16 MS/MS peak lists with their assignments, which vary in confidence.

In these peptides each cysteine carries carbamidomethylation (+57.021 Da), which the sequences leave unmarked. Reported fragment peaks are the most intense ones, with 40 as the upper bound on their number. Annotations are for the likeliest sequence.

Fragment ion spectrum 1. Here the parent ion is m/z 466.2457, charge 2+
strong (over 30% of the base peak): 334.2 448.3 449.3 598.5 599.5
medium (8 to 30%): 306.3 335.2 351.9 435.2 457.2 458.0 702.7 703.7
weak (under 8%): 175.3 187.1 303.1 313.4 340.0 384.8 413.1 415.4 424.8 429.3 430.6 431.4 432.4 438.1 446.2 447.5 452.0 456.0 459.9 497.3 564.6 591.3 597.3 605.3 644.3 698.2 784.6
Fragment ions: none made
First choice: not identified
Measured neutral mass: 930.477 Da

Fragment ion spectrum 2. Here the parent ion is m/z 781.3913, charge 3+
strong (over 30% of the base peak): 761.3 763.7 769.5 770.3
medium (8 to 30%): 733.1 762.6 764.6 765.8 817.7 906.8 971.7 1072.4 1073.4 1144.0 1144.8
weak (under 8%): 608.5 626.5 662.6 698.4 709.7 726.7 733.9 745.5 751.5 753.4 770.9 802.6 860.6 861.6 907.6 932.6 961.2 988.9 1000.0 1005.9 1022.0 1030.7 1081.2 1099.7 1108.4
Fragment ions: none made
First choice: unassigned
Measured neutral mass: 2341.152 Da

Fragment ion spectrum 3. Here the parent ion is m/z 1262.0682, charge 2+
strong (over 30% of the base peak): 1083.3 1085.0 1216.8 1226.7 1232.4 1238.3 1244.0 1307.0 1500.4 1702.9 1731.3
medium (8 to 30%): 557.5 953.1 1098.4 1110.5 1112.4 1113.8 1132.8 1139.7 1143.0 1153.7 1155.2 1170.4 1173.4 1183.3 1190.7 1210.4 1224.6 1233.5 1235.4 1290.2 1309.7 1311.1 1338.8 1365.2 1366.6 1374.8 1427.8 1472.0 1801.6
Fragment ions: none made
First choice: unknown
Measured neutral mass: 2522.122 Da

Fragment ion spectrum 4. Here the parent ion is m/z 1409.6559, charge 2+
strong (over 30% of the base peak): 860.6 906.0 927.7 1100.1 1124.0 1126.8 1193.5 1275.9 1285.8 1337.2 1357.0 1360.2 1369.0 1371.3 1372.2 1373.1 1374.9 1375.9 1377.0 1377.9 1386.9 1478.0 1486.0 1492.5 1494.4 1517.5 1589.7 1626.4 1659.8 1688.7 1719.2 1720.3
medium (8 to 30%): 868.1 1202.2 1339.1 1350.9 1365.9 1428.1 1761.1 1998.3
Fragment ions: none made
First choice: unknown
Measured neutral mass: 2817.297 Da

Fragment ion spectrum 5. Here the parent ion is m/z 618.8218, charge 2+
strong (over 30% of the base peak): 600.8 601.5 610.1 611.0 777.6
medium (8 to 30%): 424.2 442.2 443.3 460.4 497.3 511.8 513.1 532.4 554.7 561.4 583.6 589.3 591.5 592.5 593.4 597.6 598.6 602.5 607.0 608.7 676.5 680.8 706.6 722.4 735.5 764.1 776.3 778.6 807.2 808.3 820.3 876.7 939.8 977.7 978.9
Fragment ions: b5 at 460.4, b6 at 561.4, y5 at 589.3, prec-18^2 at 610.1, y6 at 676.5, y7 at 777.6, y7 iso1 at 778.6, y8 at 876.7, y9 or b10 at 977.7
First choice: DGSTVTSTIDLK
Assignment confidence: favoured, 75%
Measured neutral mass: 1235.629 Da

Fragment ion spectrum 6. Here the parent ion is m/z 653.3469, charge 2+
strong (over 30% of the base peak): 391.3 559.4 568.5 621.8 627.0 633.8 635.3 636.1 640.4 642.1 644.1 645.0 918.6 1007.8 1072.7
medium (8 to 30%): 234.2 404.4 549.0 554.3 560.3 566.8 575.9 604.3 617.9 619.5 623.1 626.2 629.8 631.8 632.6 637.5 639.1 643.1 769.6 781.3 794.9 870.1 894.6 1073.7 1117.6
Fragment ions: y2 at 234.2, y4 at 404.4, b5 at 559.4, b5 iso1 at 560.3, y10^2 at 568.5, y11^2 at 617.9, y6 at 619.5, y8 at 894.6, y9 at 1007.8, b10 at 1072.7, b10 iso1 at 1073.7
First choice: AVQLM(+15.99)QSQGISK
Assignment confidence: probable, 90%
PTMs: oxidation on M5
Formula: C54H96N16O19S
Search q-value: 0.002
Measured neutral mass: 1304.679 Da

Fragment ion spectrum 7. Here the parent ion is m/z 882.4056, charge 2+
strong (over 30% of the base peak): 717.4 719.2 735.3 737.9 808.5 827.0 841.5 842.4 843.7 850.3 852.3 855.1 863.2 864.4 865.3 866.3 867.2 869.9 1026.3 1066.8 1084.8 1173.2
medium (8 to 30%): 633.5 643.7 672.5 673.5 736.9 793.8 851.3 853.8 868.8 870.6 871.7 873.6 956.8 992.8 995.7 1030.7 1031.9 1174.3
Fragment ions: none made
First choice: no confident match
Measured neutral mass: 1762.797 Da

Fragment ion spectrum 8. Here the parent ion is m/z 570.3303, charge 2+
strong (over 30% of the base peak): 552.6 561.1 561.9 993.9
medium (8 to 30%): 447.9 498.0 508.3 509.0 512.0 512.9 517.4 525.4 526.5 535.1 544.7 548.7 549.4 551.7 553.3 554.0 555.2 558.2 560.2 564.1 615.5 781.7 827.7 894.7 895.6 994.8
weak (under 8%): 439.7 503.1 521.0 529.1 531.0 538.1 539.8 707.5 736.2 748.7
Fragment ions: b5 at 525.4, prec-18^2 at 561.1, y5 at 615.5, b7 at 781.7, y7 at 827.7, b8 at 894.7, b9 at 993.9, b9 iso1 at 994.8
First choice: GVRPDQQLVK
Assignment confidence: uncertain, 45%
Measured neutral mass: 1138.646 Da

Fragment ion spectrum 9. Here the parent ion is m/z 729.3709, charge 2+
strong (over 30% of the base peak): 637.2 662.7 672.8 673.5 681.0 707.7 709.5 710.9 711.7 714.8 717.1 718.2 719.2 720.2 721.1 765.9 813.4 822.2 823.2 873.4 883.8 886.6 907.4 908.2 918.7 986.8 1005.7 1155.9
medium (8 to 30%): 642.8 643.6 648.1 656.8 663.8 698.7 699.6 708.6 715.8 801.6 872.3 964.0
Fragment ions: y7 at 918.7, y8 at 1005.7, b10 at 1155.9
First choice: IPLESWSNLDQR
Assignment confidence: uncertain, 50%
Measured neutral mass: 1456.727 Da

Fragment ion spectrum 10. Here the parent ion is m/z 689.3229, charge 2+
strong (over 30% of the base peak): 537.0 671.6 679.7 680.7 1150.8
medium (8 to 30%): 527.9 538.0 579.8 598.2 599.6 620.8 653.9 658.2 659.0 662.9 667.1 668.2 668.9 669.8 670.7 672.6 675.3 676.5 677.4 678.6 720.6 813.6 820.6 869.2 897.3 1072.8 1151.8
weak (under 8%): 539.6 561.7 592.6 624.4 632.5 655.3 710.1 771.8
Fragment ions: y11^2 at 632.5, prec-18^2 at 680.7, y6 at 720.6, y10 at 1150.8, y10 iso1 at 1151.8
First choice: NLDDSIDDETLK
Assignment confidence: uncertain, 40%
Measured neutral mass: 1376.631 Da

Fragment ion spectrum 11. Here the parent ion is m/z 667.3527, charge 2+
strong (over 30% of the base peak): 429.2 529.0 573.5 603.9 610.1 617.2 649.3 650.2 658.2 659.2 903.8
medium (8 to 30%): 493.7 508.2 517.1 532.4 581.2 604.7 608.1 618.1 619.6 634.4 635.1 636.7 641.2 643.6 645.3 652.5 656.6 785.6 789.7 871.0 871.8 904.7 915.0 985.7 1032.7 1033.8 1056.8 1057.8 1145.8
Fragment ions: y10^2 at 517.1, y5 at 532.4, y11^2 at 573.5, y12^2 at 617.2, y6 at 619.6, prec-18^2 at 658.2, b8-17 at 785.6, y8 at 789.7, y9 at 903.8, y9 iso1 at 904.7, b10-17 at 985.7, y10 at 1032.7, y10 iso1 at 1033.8, y11 at 1145.8
First choice: TSLENGLSEAGKK
Assignment confidence: favoured, 80%
Measured neutral mass: 1332.691 Da

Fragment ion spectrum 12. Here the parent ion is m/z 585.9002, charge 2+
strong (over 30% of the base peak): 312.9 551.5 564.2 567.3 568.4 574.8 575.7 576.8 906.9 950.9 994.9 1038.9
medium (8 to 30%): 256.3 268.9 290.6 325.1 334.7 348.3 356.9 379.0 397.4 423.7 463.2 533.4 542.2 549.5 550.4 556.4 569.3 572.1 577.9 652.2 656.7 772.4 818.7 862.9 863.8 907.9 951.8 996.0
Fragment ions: none made
First choice: unassigned
Measured neutral mass: 1169.786 Da

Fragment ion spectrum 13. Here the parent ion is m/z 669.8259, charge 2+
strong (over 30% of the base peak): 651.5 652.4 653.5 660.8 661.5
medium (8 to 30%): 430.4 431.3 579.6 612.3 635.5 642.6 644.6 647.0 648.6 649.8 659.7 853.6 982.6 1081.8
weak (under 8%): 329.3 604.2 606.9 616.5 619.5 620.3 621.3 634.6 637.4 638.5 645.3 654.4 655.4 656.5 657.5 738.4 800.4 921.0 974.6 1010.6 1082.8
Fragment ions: a3 at 329.3, b5-17 at 616.5, prec-18^2 at 660.8, y7 at 853.6, y8 at 982.6, y9 at 1081.8, y9 iso1 at 1082.8
First choice: EKVEFVDEESK
Assignment confidence: uncertain, 50%
Measured neutral mass: 1337.637 Da

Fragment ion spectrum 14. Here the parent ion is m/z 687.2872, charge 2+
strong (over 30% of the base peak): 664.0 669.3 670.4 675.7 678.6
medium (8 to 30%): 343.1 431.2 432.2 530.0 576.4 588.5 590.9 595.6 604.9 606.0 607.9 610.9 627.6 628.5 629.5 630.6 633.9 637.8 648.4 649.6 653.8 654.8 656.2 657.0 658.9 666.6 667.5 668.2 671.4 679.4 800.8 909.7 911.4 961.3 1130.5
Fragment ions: none made
First choice: none found
Measured neutral mass: 1372.560 Da

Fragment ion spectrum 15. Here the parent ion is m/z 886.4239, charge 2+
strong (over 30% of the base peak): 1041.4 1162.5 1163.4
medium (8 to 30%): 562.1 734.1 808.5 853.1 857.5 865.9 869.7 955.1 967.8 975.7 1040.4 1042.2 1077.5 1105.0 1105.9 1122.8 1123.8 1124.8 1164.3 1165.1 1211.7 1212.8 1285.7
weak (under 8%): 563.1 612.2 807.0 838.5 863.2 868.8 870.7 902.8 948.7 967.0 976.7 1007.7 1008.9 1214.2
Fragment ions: none made
First choice: no peptide assigned
Measured neutral mass: 1770.833 Da

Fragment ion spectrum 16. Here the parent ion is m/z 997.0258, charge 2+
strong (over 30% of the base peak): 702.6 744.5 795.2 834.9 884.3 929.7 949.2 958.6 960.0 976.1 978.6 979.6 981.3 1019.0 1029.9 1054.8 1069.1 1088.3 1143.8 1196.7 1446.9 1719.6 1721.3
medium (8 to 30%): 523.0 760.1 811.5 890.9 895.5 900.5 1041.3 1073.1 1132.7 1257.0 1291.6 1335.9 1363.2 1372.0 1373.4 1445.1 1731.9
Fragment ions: none made
First choice: unassigned
Measured neutral mass: 1992.037 Da

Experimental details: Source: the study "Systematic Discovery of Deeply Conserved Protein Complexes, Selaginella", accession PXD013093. Sample organism: Selaginella moellendorffii. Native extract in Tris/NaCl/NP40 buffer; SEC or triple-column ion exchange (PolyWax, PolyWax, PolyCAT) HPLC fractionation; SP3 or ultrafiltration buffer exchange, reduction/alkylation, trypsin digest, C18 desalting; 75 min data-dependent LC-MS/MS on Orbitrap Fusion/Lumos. enzyme=trypsin. The instrument was Orbitrap Fusion Lumos. MS2 resolution: low (0.5 m/z tolerance).